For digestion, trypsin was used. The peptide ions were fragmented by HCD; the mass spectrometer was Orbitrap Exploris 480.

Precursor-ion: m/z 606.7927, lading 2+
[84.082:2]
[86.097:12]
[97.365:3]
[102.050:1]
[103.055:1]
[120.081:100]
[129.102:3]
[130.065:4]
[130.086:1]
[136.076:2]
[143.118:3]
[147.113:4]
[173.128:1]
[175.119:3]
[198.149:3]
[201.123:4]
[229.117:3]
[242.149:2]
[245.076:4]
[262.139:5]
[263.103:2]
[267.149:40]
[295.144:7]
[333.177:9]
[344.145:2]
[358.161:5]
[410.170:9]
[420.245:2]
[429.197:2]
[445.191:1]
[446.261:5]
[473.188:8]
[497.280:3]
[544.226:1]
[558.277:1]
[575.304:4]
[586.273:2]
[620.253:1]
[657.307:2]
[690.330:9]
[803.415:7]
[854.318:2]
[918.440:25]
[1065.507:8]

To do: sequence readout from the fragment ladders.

Precursor at m/z 606.7927 and 2+, hence neutral mass 1211.571 Da.

y-ion series, C-terminus onward, starting at 19.018 (water plus a proton):
y1 147.113: +128.095 = K
y2 262.139: +115.026 = D
y3 333.177: +71.038 = A
y4 446.261: +113.084 = L/I
y5 575.304: +129.043 = E
y6 690.330: +115.026 = D
y7 803.415: +113.085 = L/I
y8 918.440: +115.025 = D
y9 1065.507: +147.067 = F
Between the last y ion and the whole peptide (MH+): 147.07 = F

Here is the b series, read from the N-terminus and starting from a proton (1.007):
b2 295.144: +294.137 = perhaps F + F
b3 410.170: +115.026 = D

Peptide matched to the spectrum: FFDIDEIADK, computed mass 1211.571 Da. The steps do not tell L from I, so the letters chosen there are not shown by the ladders.

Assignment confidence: very strong, 99%
Annotation:
m/z 147.11: y(1)+
m/z 262.14: y(2)+
m/z 333.18: y(3)+
m/z 446.26: y(4)+
m/z 575.30: y(5)+
m/z 690.33: y(6)+
m/z 803.42: y(7)+
m/z 918.44: y(8)+
m/z 1065.51: y(9)+
m/z 295.14: b(2)+
m/z 410.17: b(3)+
m/z 129.10: y(1)-H2O+
m/z 130.09: y(1)-NH3+
m/z 558.28: y(5)-NH3+
m/z 267.15: a(2)+
m/z 201.12: DI-CO internal
m/z 229.12: DI internal
m/z 245.08: DE internal
m/z 263.10: FD internal
m/z 344.15: DID internal
m/z 358.16: IDE internal
m/z 429.20: DEIA internal
m/z 473.19: DIDE internal
m/z 84.08: immonium K-NH3
m/z 86.10: immonium L/I
m/z 120.08: immonium F